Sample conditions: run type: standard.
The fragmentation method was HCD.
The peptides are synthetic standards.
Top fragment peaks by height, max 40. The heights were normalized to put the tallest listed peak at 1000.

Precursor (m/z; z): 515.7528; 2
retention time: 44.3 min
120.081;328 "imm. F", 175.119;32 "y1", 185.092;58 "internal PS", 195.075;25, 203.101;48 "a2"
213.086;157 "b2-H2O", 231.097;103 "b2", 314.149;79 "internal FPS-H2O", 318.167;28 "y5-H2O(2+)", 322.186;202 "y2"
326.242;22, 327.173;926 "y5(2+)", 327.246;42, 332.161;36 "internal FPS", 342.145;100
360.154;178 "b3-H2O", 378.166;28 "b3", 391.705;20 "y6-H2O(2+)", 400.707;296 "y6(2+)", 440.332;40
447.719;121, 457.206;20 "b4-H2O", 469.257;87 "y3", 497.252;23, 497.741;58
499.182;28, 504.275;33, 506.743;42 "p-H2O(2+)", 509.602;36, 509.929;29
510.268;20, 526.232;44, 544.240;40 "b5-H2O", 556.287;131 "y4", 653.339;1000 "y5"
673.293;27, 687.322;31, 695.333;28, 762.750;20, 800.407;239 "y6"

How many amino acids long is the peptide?
8 amino acid residues.

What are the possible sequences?
ETFPSFFR - 99%

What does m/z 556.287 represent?
You are looking at y4 at m/z 556.287, which corresponds to the last 4 residues (SFFR), charge 1+.

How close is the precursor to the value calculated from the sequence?
Calc. m/z 515.7533, error -0.9 ppm.

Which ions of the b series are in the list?
b2 and b3.

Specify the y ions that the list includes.
y1, y2, y3, y4, y5 and y6.